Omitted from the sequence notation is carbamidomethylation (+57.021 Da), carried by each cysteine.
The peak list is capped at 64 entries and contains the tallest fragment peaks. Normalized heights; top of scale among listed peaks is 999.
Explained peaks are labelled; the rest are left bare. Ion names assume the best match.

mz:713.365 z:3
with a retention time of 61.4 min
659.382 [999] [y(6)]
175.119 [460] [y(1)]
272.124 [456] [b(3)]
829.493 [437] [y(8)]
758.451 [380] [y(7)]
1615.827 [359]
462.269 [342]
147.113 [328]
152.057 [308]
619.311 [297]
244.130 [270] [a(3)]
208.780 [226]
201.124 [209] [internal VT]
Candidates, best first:
1. DGVVTEGTSSNVYAVINGTVR [probable, 90%]
Monoisotopic mass: 2137.0651 Da; Backbone bonds with an ion: 5 of 20; Source protein: D-alanine aminotransferase (dat, O07597); Position in protein: 171-191; Protein's organism: Bacillus subtilis; Precursor neutral mass: 2137.073 Da

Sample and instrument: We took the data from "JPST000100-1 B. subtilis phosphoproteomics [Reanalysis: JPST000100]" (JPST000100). Sample from Bacillus subtilis. Digestion protease: trypsin. Which instrument? TripleTOF 5600.